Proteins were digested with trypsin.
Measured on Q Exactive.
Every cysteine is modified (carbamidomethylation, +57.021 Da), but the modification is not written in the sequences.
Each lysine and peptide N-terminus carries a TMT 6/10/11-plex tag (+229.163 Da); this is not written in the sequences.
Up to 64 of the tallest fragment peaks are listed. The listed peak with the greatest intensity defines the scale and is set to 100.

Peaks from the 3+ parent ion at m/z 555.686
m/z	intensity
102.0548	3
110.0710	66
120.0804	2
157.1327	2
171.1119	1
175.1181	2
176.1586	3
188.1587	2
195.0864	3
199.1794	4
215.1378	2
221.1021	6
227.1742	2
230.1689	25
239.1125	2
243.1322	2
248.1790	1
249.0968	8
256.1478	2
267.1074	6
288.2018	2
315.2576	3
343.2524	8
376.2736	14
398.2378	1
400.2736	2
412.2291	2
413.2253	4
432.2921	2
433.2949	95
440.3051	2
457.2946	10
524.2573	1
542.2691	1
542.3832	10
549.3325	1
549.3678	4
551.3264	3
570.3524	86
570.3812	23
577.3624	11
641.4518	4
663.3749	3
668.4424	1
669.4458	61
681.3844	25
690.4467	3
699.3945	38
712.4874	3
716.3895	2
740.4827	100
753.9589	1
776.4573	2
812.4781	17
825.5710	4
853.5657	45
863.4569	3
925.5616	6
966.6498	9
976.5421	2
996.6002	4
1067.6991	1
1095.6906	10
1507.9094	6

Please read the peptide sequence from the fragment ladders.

Given a precursor m/z of 555.686 and a charge of 3+, the neutral mass equals 1664.036 Da.

y fragments, read from the C-terminus, starting with one water and one proton (19.018):
y1 376.2736: +357.2558 = K(+229.16)
y2 433.2949: +57.0213 = G
y3 570.3524: +137.0575 = H
y4 699.3945: +129.0421 = E
y5 812.4781: +113.0836 = L/I
y6 925.5616: +113.0835 = L/I
y7 996.6002: +71.0386 = A
Last y -> MH+ (whole peptide): 668.44 = an open gap

b-ion series, N-terminus onward, starting at 1.007 (a proton):
b1 343.2524: +342.2451 = L/I with the terminal +229.16
b2 400.2736: +57.0212 = G
b3 457.2946: +57.0210 = G
b4 570.3812: +113.0866 = L/I
b5 669.4458: +99.0646 = V
b6 740.4827: +71.0369 = A
b7 853.5657: +113.0830 = L/I
b8 966.6498: +113.0841 = L/I
b9 1095.6906: +129.0408 = E
Going from the last b ion to the whole peptide (MH+ minus water): 551.34 = an open gap

Assigned peptide LGGIVALIEHGK, theoretical mass 1664.039 Da. The steps do not tell L from I, so the letters chosen there are not shown by the ladders.

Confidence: firm, 99%
Explained peaks: 376.2736 -> y1 +K | 433.2949 -> y2 +G | 570.3524 -> y3 +H | 699.3945 -> y4 +E | 812.4781 -> y5 +I | 925.5616 -> y6 +L | 996.6002 -> y7 +A | 343.2524 -> b1 +L | 400.2736 -> b2 +G | 457.2946 -> b3 +G | 570.3812 -> b4 +I | 669.4458 -> b5 +V | 740.4827 -> b6 +A | 853.5657 -> b7 +L | 966.6498 -> b8 +I | 1095.6906 -> b9 +E | 681.3844 -> y4-18 | 315.2576 -> a1 | 542.3832 -> a4 | 641.4518 -> a5 | 712.4874 -> a6 | 825.5710 -> a7 | 1067.6991 -> a9 | 171.1119 -> int GI | 195.0864 -> int HG | 199.1794 -> int LI-28 | 215.1378 -> int IE-28 | 227.1742 -> int LI | 239.1125 -> int EH-28 | 243.1322 -> int IE | 249.0968 -> int EH-18 | 267.1074 -> int EH | 102.0548 -> E immonium | 110.0710 -> H immonium | 230.1689 -> whole tag